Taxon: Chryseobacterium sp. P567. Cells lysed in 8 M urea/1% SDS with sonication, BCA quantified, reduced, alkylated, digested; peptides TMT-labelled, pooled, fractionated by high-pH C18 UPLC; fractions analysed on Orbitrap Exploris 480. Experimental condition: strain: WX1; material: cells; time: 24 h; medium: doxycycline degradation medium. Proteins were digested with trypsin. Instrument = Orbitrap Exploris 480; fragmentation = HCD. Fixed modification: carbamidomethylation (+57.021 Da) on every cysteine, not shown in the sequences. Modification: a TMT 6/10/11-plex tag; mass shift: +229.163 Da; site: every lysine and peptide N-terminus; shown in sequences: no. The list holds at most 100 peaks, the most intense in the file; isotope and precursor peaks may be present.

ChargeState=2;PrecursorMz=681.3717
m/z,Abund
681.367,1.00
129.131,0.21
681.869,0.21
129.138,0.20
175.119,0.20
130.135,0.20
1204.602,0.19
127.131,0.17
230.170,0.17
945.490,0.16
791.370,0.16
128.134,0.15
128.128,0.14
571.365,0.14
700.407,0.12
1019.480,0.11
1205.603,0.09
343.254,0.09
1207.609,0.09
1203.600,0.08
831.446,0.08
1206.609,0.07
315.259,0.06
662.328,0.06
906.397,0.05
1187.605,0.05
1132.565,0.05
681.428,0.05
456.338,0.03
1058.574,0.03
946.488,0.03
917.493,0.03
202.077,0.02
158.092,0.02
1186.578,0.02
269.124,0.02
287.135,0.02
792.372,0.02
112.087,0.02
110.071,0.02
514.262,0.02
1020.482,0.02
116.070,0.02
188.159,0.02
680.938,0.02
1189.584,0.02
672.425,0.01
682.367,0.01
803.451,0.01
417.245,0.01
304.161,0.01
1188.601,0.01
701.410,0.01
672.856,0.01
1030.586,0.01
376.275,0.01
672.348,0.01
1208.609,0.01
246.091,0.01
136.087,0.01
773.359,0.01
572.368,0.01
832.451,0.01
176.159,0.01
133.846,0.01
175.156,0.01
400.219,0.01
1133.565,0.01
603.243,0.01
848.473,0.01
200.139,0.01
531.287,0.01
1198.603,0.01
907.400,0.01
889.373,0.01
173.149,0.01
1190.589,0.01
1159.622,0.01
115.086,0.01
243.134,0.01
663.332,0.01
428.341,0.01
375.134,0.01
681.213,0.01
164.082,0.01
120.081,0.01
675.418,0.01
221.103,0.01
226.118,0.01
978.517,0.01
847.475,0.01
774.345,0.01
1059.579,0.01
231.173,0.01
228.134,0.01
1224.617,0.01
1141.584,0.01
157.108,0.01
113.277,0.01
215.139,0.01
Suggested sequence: LLDEMNIER [90%]
Modified residues: only the fixed ones; Molecular formula: C55[13C]4H101N14[15N]O19S; Precursor error: +4.8 ppm; Share of listed intensity explained: 79%; Bonds covered: 8 of 8; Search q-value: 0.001; Neutral mass: 1360.729 Da; Order not fixed by the main ion series: none
Fragment matches: 681.367 p^2, 129.131 tag reporter, 681.869 p^2 M+1, 129.138 tag reporter, 175.119 y1, 130.135 tag reporter, 127.131 tag reporter, 230.170 cleaved tag, 945.490 b6, 791.370 y6, 128.134 tag reporter, 128.128 tag reporter, 571.365 b3, 700.407 b4, 1019.480 y8, 343.254 b1, 831.446 b5, 315.259 a1, 662.328 y5, 906.397 y7, 456.338 b2, 1058.574 b7, 946.488 b6 M+1, 917.493 a6, 158.092 y1-17, 287.135 y2-17, 792.372 y6 M+1, 112.087 imm R-17, 514.262 y4-17, 1020.482 y8 M+1, 682.367 p^2 M+2, 803.451 a5, 417.245 y3, 304.161 y2, 701.410 b4 M+1, 672.856 p-17^2, 246.091 MN internal, 773.359 y6-18, 572.368 b3 M+1, 832.451 b5 M+1, 400.219 y3-17, 200.139 NI-28 internal, 531.287 y4, 907.400 y7 M+1, 889.373 y7-17, 243.134 IE internal, 663.332 y5 M+1, 428.341 a2, 375.134 EMN internal, 774.345 y6-17, 1059.579 b7 M+1, 231.173 cleaved tag M+1, 228.134 NI internal, 157.108 y1-18, 215.139 IE-28 internal